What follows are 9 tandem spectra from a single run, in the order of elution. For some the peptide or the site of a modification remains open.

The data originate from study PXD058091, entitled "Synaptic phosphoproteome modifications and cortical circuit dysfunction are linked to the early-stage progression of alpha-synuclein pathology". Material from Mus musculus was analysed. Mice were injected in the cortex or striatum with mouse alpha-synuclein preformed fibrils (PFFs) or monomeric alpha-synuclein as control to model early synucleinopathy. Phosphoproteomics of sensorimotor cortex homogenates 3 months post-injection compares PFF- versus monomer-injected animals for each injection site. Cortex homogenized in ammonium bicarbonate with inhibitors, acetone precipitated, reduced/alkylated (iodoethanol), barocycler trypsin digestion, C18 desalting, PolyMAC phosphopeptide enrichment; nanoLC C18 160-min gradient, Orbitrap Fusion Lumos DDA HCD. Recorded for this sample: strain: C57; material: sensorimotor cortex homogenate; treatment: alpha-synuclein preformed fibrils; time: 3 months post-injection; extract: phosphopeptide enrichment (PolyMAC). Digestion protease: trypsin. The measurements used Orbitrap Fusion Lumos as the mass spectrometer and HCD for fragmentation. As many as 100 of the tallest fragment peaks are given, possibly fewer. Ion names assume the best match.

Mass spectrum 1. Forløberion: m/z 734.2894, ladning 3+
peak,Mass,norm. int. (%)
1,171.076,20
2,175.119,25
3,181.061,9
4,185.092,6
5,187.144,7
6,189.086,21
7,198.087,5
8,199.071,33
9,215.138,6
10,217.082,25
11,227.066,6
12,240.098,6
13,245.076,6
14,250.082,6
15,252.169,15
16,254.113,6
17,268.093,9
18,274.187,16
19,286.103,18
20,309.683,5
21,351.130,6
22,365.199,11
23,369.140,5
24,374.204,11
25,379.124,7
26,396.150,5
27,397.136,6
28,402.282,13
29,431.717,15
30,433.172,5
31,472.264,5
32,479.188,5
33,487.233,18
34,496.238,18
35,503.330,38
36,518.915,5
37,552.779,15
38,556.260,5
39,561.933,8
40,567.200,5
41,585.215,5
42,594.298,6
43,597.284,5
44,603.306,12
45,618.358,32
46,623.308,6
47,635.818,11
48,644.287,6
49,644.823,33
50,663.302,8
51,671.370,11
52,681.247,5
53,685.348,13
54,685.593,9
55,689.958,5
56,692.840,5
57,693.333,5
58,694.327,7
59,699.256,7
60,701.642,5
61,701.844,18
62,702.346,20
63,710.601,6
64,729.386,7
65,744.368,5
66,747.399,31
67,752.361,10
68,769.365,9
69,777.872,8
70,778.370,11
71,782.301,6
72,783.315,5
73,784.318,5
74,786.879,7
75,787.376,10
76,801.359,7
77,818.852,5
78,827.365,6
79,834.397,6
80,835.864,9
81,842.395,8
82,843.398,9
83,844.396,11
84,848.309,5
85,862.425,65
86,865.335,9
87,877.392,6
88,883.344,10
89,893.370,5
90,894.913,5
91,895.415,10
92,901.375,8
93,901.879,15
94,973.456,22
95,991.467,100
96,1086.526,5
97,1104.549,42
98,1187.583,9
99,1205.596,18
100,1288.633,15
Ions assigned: 175.119 (y1), 274.187 (y2), 402.282 (y3), 503.330 (y4), 252.169 (y4^2), 618.358 (y5), 309.683 (y5^2), 747.399 (y6), 374.204 (y6^2), 862.425 (y7), 431.717 (y7^2), 991.467 (y8), 496.238 (y8^2), 1104.549 (y9), 552.779 (y9^2), 1205.596 (y10), 603.306 (y10^2), 801.359 (y13^2), 217.082 (b2), 729.386 (y6-H2O), 365.199 (y6-H2O^2), 973.456 (y8-H2O), 487.233 (y8-H2O^2), 1187.583 (y10-H2O), 594.298 (y10-H2O^2), 1288.633 (y11-H3PO4), 644.823 (y11-H3PO4^2), 701.844 (y12-H3PO4^2), 752.361 (y13-H3PO4^2), 835.864 (y14-H3PO4^2), 199.071 (b2-H2O), 286.103 (b3-H2O), 189.086 (a2), 187.144 (internal TI-CO), 215.138 (internal TI), 227.066 (internal ED-H2O), 245.076 (internal ED), 396.150 (internal T[Phospho]TI), 702.346 (y12-H3PO4^2+i)
Best match: ESSES[Phospho]TNT[Phospho]TIEDEDTKVR (confidence 65%); or ESSES[Phospho]TNTT[Phospho]IEDEDTKVR (confidence 15%); or ESS[Phospho]ESTNT[Phospho]TIEDEDTKVR (confidence 10%)
The site of the modification is ambiguous.

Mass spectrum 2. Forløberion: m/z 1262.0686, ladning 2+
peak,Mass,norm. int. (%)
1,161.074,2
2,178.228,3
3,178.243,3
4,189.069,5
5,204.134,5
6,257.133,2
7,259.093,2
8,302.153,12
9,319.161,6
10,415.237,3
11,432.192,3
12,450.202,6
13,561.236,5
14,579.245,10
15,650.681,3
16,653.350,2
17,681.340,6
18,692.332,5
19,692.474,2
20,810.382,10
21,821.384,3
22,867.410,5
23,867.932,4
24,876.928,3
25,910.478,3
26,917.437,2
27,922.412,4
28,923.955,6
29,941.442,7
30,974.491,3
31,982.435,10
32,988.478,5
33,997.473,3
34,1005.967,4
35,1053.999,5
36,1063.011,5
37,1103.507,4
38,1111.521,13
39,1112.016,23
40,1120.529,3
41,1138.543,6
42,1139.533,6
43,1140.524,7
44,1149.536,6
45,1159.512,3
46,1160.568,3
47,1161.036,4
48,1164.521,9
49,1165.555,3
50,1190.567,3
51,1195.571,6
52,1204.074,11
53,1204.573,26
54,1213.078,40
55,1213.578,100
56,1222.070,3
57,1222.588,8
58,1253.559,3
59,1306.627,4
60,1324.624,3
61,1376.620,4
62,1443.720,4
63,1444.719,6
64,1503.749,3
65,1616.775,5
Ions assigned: 204.134 (y2), 319.161 (y3), 450.202 (y4), 579.245 (y5), 692.332 (y6), 821.384 (y7), 922.412 (y8), 189.069 (b2), 302.153 (b3), 415.237 (b4), 681.340 (b6), 810.382 (b7), 867.410 (b8), 982.435 (b9), 1138.543 (b10), 1306.627 (b12), 432.192 (y4-H2O), 561.236 (y5-H2O), 1190.567 (y11-H3PO4), 1443.720 (y13-H3PO4), 941.442 (y17-H3PO4^2), 1005.967 (y18-H3PO4^2), 1159.512 (y20-NH3^2), 1120.529 (b10-H2O), 1503.749 (b14-H3PO4), 923.955 (b17-H3PO4^2), 988.478 (b18-H3PO4^2), 1053.999 (b19-H3PO4^2), 1111.521 (b20-H3PO4^2), 161.074 (a2), 653.350 (a6), 1213.078 (prec-H3PO4^2), 1253.559 (prec-NH3^2), 1112.016 (b20-H3PO4^2+i), 1213.578 (prec-H3PO4^2+i), 1444.719 (y13-H3PO4+i)
Best match: GMIIEHEGDRPAS[Phospho]KTEIEMDGK (confidence 95%); or GMIIEHEGDRPASKT[Phospho]EIEMDGK (confidence 5%)
The site of the modification is ambiguous.

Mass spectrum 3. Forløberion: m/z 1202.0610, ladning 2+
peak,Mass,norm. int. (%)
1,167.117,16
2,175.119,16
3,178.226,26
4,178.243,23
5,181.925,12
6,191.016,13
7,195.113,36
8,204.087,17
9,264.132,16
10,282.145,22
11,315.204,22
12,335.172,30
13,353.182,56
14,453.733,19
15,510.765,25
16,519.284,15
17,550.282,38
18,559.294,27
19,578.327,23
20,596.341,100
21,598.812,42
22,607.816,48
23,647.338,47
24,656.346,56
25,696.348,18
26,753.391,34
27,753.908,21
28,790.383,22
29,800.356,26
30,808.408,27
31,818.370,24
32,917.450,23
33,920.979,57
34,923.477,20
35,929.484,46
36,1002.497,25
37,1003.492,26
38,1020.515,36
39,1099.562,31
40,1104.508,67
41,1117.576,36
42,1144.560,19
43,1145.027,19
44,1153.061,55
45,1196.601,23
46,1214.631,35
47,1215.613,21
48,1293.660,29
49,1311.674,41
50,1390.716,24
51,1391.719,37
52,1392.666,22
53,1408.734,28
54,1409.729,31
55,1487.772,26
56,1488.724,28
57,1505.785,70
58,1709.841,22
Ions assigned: 175.119 (y1), 923.477 (y9), 1020.515 (y10), 1117.576 (y11), 1214.631 (y12), 607.816 (y12^2), 1311.674 (y13), 656.346 (y13^2), 1408.734 (y14), 1505.785 (y15), 753.391 (y15^2), 929.484 (y19^2), 808.408 (y8-H2O), 1002.497 (y10-H2O), 1003.492 (y10-NH3), 1099.562 (y11-H2O), 1196.601 (y12-H2O), 598.812 (y12-H2O^2), 1293.660 (y13-H2O), 647.338 (y13-H2O^2), 1390.716 (y14-H2O), 1391.719 (y14-NH3), 696.348 (y14-NH3^2), 1487.772 (y15-H2O), 920.979 (y19-NH3^2), 800.356 (b9-H3PO4), 1153.061 (prec-H3PO4^2), 167.117 (internal PP-CO), 195.113 (internal PP), 264.132 (internal PPS-H2O), 282.145 (internal PPS), 353.182 (internal APPS), 1409.729 (y14+i)
Best match: S[Phospho]SYGAPPSAPPPPPPPPPQGGSQR (confidence 75%); or SS[Phospho]YGAPPSAPPPPPPPPPQGGSQR (confidence 15%)
The site of the modification is ambiguous.

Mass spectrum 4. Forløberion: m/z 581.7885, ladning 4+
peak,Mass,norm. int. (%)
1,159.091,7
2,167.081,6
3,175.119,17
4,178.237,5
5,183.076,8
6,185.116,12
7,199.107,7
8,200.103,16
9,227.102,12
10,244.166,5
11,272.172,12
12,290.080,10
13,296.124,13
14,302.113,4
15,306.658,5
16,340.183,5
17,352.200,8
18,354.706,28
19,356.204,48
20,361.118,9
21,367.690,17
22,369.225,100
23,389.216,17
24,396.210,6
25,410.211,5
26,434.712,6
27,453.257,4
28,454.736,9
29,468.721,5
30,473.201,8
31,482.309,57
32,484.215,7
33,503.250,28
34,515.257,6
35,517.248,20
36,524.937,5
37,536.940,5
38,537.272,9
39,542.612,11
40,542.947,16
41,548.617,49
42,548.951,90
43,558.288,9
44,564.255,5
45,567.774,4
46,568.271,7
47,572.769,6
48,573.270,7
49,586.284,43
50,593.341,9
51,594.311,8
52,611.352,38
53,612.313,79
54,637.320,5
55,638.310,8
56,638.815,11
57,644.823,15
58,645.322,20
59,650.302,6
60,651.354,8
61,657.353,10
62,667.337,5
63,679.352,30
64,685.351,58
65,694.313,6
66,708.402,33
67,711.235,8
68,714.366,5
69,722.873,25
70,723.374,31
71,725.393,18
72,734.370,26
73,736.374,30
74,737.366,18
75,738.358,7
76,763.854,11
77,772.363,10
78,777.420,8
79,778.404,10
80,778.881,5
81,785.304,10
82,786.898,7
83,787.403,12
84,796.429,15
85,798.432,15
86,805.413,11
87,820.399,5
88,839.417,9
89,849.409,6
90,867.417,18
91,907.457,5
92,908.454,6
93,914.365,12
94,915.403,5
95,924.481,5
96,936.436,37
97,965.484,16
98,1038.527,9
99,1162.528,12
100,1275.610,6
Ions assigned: 515.257 (y5), 612.313 (y6), 306.658 (y6^2), 725.393 (y7), 796.429 (y8), 924.481 (y9), 1038.527 (y10), 763.854 (y14^2), 820.399 (y15^2), 473.201 (b5), 586.284 (b6), 685.351 (b7), 798.432 (b8), 410.211 (y4-H2O), 907.457 (y9-NH3), 227.102 (b2-NH3), 568.271 (b6-H2O), 667.337 (b7-H2O), 558.288 (a6), 657.353 (a7), 361.118 (internal C[Carbamidomethyl]EA)
Best match: KDDGGIVIC[Carbamidomethyl]EAQNQALPSGHSK (confidence 90%)

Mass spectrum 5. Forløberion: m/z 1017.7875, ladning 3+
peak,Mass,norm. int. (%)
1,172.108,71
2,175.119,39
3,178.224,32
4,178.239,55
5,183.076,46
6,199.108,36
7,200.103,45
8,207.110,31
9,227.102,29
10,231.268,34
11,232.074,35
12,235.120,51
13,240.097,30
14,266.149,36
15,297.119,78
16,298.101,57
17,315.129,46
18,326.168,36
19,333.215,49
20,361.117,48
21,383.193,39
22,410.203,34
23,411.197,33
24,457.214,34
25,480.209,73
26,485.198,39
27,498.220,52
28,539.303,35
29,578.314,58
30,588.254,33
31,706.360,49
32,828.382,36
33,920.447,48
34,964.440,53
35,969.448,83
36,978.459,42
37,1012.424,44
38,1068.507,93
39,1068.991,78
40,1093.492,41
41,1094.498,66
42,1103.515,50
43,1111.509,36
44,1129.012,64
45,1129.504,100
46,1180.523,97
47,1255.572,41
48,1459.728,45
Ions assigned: 333.215 (y3), 578.314 (y6), 706.360 (y7), 964.440 (y9), 1093.492 (y10), 1180.523 (y11), 1068.507 (y19^2), 200.103 (b2), 315.129 (b3), 183.076 (b2-NH3), 297.119 (b3-H2O), 298.101 (b3-NH3), 410.203 (b4-H2O), 498.220 (b5-NH3), 172.108 (a2), 326.168 (internal PVE), 457.214 (internal PVEM)
Best match: QADLSFSS[Phospho]PVEMKNEKSEEEQSSASVK (confidence 70%); or QADLSFS[Phospho]SPVEMKNEKSEEEQSSASVK (confidence 20%)
The site of the modification is ambiguous.

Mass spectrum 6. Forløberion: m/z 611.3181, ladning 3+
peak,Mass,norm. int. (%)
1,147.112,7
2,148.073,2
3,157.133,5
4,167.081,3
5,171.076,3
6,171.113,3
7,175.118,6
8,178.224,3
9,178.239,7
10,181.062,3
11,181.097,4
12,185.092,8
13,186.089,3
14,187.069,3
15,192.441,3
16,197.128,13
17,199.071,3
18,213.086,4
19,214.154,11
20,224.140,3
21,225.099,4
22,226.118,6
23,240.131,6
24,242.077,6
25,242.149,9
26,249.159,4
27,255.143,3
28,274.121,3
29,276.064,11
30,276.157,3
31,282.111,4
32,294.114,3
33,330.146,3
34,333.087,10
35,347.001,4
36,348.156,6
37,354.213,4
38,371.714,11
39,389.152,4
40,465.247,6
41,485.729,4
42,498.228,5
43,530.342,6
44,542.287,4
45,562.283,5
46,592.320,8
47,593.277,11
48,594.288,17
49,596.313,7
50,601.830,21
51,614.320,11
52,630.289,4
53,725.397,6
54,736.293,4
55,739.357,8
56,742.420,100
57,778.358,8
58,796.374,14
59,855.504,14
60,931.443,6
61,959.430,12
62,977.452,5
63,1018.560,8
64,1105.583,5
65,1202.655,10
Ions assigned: 147.112 (y1), 530.342 (y4), 742.420 (y6), 371.714 (y6^2), 855.504 (y7), 1018.560 (y8), 1202.655 (y10), 601.830 (y10^2), 739.357 (y12^2), 242.149 (b2), 630.289 (b5), 977.452 (b8), 725.397 (y6-NH3), 224.140 (b2-H2O), 796.374 (b7-H2O), 959.430 (b8-H2O), 214.154 (a2), 167.081 (internal PS-H2O), 185.092 (internal PS), 213.086 (internal DP), 274.121 (internal IC[Carbamidomethyl]), 276.064 (internal C[Carbamidomethyl]D), 330.146 (internal PSY-H2O), 348.156 (internal PSY), 389.152 (internal IC[Carbamidomethyl]D), 596.313 (internal PDRVQ)
Best match: QLIC[Carbamidomethyl]DPSYIPDRVQK (confidence 99%)

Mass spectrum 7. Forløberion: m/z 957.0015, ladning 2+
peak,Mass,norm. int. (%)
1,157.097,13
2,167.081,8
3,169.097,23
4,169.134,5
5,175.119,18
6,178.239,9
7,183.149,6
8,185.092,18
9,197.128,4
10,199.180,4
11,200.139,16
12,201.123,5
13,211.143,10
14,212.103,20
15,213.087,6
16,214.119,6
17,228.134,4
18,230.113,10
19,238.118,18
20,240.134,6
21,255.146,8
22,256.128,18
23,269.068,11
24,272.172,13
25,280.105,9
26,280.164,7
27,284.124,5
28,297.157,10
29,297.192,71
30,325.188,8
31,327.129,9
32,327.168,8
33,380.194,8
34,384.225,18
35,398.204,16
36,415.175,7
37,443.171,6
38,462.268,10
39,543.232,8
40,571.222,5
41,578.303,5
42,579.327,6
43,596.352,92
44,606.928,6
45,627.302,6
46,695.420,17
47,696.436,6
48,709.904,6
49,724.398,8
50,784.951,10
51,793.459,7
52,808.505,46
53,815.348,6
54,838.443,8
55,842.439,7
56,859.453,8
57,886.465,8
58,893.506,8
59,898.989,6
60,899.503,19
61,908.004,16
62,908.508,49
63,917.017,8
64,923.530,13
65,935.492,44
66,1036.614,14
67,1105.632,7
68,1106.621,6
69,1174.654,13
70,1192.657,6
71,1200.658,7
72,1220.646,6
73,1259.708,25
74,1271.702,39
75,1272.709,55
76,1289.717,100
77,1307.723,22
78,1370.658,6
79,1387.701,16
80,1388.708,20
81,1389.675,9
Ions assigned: 175.119 (y1), 272.172 (y2), 596.352 (y5), 695.420 (y6), 808.505 (y7), 923.530 (y8), 1036.614 (y9), 1387.701 (y12), 842.439 (y15^2), 230.113 (b3), 327.168 (b4), 398.204 (b5), 255.146 (y2-NH3), 579.327 (y5-NH3), 1105.632 (y10-H3PO4), 1192.657 (y11-H3PO4), 1289.717 (y12-H3PO4), 1370.658 (y12-NH3), 793.459 (y15-H3PO4^2), 212.103 (b3-H2O), 380.194 (b5-H2O), 908.004 (prec-H3PO4^2), 238.118 (internal ASP-H2O), 256.128 (internal ASP), 297.192 (internal PAK), 325.188 (internal PNL), 384.225 (internal SPAK), 1388.708 (y12+i)
Best match: AASPAKPSS[Phospho]LDLVPNLPR (confidence 80%); or AASPAKPS[Phospho]SLDLVPNLPR (confidence 20%)
The site of the modification is ambiguous.

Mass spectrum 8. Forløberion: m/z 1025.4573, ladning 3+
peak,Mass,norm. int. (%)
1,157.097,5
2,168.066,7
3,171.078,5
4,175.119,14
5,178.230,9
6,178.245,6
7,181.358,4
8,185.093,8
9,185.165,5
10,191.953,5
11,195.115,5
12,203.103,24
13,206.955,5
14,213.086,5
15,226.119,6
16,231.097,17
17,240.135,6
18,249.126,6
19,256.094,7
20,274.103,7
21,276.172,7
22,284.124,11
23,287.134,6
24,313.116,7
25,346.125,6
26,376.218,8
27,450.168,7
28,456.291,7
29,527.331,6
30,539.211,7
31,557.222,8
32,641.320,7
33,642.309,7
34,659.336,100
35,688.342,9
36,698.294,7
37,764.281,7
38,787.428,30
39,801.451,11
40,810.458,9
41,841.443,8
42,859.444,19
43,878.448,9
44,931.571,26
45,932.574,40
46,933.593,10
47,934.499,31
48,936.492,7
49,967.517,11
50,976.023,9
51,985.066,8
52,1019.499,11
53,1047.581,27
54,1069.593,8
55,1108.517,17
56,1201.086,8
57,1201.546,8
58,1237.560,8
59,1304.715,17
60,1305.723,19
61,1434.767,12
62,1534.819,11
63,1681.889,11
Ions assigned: 376.218 (y3), 659.336 (y6), 787.428 (y7), 934.499 (y8), 1304.715 (y12), 231.097 (b2), 346.125 (b3), 641.320 (y6-H2O), 642.309 (y6-NH3), 213.086 (b2-H2O), 203.103 (a2), 256.094 (internal SEG-H2O), 274.103 (internal SEG), 284.124 (internal PGE), 1305.723 (y12+i)
Best match: TEDGS[Phospho]AKAGSDYEYSEGTLVFKPGETQK (confidence 25%); or TEDGSAKAGS[Phospho]DYEYSEGTLVFKPGETQK (confidence 25%); or TEDGSAKAGSDYEYS[Phospho]EGTLVFKPGETQK (confidence 15%); or TEDGSAKAGSDY[Phospho]EYSEGTLVFKPGETQK (confidence 15%)
The site of the modification is ambiguous.

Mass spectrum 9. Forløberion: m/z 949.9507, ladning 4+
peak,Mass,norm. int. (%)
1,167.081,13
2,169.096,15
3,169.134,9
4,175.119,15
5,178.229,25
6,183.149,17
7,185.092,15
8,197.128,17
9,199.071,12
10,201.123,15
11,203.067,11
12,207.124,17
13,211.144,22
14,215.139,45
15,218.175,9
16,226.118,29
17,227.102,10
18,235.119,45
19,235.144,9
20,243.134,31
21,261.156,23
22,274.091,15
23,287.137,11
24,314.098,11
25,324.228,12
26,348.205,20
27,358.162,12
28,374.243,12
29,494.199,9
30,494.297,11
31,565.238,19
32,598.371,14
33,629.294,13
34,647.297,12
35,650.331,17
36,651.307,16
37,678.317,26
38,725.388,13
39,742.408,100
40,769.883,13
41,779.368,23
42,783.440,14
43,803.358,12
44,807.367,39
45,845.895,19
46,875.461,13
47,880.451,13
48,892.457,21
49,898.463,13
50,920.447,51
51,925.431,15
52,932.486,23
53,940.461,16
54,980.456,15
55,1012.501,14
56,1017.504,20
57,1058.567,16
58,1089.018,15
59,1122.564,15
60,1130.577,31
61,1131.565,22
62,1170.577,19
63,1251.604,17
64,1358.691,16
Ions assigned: 261.156 (y2), 374.243 (y3), 742.408 (y7), 243.134 (b2), 358.162 (b3), 807.367 (b7), 920.447 (b8), 1017.504 (b9), 1130.577 (b10), 1358.691 (b12), 725.388 (y7-NH3), 898.463 (y9-H3PO4), 1012.501 (y10-H3PO4), 779.368 (b14-NH3^2), 215.139 (a2), 892.457 (a8), 324.228 (internal IPL), 348.205 (internal PHI)
Best match: IEDSQPHIPLIDDTDLEEDAALKQNSS[Phospho]PPSSLNK (confidence 70%); or IEDSQPHIPLIDDTDLEEDAALKQNS[Phospho]SPPSSLNK (confidence 20%)
The site of the modification is ambiguous.